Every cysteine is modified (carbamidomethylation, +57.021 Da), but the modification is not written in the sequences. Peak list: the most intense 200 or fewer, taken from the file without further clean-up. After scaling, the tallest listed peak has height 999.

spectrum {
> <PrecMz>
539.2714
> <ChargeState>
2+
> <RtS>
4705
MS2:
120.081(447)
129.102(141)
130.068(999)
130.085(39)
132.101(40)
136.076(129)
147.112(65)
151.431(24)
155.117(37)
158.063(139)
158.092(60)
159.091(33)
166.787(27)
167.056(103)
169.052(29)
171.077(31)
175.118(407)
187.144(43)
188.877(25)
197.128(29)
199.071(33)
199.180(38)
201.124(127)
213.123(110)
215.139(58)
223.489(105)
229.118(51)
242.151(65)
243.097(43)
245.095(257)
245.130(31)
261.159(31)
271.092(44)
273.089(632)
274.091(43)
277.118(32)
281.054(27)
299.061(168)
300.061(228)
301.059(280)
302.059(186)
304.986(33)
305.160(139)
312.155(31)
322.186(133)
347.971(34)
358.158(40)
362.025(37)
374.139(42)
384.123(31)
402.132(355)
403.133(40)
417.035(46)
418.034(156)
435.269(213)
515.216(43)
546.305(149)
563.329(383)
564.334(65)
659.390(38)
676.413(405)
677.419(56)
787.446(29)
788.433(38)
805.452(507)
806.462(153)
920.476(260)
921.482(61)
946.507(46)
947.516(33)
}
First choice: [Delta:H(2)C(2)]-MDELQLFR (confidence 85%)
Modifications: an acetaldehyde adduct on the N-terminus
Cleavages seen: 7 of 7
Source protein: Transitional endoplasmic reticulum ATPase (Vcp, Q01853)
Protein positions: 46-53
Organism: Mus musculus
Fragment matches: y1 (175.12) | y2 (322.19) | y3 (435.27) | y4 (563.33) | y5 (676.41) | y6 (805.45) | y7 (920.48) | b1 (158.06) | b2 (273.09) | b3 (402.13) | b4 (515.22) | y1-NH3 (158.09) | y2-NH3 (305.16) | y4-NH3 (546.31) | y5-NH3 (659.39) | y6-H2O (787.45) | y6-NH3 (788.43) | b3-H2O (384.12) | a1 (130.07) | a2 (245.10) | a3 (374.14) | int. LQ (242.15) | int. LF (261.16) | int. DEL (358.16) | immonium F (120.08) | b2 iso1 (274.09) | b3 iso1 (403.13) | y4 iso1 (564.33) | y5 iso1 (677.42) | y6 iso1 (806.46) | y7 iso1 (921.48)

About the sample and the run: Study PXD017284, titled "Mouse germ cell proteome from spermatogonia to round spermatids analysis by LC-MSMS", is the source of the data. Material from Mus musculus was analysed. Proteomic profiling of mouse male germ cells isolated at nine sub-stages of spermatogenesis, from spermatogonia through meiosis to round spermatids. Each sample's peptides were split into five high-pH fractions and each fraction was analysed three times. Proteins were digested with trypsin. Fragmentation: HCD; instrument: Q Exactive HF.